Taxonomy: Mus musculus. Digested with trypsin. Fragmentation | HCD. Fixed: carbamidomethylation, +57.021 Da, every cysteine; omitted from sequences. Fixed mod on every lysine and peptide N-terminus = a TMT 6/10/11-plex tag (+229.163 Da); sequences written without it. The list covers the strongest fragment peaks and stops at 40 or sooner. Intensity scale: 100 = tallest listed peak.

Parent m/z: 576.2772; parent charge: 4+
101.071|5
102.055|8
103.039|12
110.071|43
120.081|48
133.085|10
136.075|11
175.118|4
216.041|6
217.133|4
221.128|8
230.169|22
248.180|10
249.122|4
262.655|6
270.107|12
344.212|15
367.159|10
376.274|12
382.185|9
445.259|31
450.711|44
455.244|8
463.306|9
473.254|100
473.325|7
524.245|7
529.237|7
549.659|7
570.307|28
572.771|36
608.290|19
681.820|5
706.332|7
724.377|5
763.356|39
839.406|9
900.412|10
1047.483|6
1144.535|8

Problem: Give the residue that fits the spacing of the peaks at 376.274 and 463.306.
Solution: Spacing 87.032 -> serine (S), residue mass 87.032.

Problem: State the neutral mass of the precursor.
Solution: From (m/z − 1.00728) × 4 we get 2301.080 Da.

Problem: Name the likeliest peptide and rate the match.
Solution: GGEPPGDTFAPFHGY(ph)SK
Confidence: 99%

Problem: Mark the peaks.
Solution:
  376.274 y_1
  463.306 y_2
  706.332 y_3
  763.356 y_4
  382.185 y_4^2
  900.412 y_5
  450.711 y_5^2
  1047.483 y_6
  524.245 y_6^2
  1144.535 y_7
  572.771 y_7^2
  608.290 y_8^2
  681.820 y_9^2
  344.212 b_2
  473.254 b_3
  570.307 b_4
  724.377 b_6
  839.406 b_7
  455.244 b_3-18
  445.259 a_3
  221.128 TF-28 internal
  249.122 TF internal
  270.107 PGD internal
  367.159 PPGD internal
  102.055 Imm-E
  110.071 Imm-H
  120.081 Imm-F
  136.075 Imm-Y
  216.041 Imm-Y(ph)
  230.169 whole tag

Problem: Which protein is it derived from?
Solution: Ras/Rap GTPase-activating protein SynGAP (Syngap1, F6SEU4), residues 968 to 984.

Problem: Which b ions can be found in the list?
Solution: b2, b3, b4, b6 and b7.